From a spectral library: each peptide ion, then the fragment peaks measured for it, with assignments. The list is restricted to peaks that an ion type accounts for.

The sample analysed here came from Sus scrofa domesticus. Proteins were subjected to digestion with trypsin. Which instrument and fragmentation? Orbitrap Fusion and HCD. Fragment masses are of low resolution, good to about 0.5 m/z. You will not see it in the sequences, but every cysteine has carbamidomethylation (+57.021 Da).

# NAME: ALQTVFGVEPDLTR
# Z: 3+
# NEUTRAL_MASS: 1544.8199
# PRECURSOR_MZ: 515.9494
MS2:
120.19 -> I=10 immonium F
175.16 -> I=18 y1
185.13 -> I=11 b2
259.29 -> I=5 y2-NH3
276.19 -> I=16 y2
301.34 -> I=34 y5^2
371.36 -> I=6 y3-H2O
389.38 -> I=47 y3
390.35 -> I=10 y3+i
396.34 -> I=12 b4-H2O
414.31 -> I=6 b4
486.40 -> I=5 y4-H2O
495.45 -> I=11 b5-H2O
504.41 -> I=27 y4
505.35 -> I=9 y4+i
584.51 -> I=5 y5-NH3
601.53 -> I=100 y5
602.52 -> I=38 y5+i
712.60 -> I=11 y6-H2O
717.64 -> I=5 b7
730.63 -> I=17 y6
731.64 -> I=10 y6+i
886.79 -> I=10 y8
1033.84 -> I=6 y9
Confidence in the match: 99%